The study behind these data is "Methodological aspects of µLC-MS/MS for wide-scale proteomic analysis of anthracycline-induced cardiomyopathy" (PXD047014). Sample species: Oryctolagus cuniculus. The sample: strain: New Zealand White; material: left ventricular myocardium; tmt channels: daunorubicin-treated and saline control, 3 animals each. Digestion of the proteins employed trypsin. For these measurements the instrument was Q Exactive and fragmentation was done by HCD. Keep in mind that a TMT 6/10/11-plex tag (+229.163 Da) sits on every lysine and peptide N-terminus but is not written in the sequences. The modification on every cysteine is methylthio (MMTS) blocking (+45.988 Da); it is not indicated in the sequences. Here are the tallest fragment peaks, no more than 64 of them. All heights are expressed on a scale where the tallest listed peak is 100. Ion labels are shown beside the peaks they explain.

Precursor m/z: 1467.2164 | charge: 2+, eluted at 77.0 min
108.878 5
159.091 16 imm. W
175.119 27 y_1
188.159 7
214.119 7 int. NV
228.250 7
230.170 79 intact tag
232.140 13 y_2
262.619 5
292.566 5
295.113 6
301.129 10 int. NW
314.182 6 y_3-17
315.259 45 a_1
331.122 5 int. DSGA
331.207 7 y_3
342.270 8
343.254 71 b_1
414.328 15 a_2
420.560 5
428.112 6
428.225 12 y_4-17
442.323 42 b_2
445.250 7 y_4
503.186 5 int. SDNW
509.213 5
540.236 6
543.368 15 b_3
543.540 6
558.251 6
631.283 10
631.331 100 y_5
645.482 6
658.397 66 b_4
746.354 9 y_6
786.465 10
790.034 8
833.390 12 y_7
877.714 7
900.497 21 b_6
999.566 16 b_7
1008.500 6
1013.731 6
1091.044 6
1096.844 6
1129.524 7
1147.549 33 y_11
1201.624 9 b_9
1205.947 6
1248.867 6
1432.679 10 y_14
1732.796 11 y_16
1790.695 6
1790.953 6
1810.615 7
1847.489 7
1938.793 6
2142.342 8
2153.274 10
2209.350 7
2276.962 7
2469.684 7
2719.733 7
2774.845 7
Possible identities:
#1 LVTDQNVSDNWGIDSGAVSDWNVGR	0.99
PTMs: only the fixed ones
Backbone bonds with an ion: 16 of 24
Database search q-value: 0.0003
Protein's organism: Oryctolagus cuniculus
Order taken from the database: Q5-N6, S8-D9, N10-W11, G12-D14, S15-V18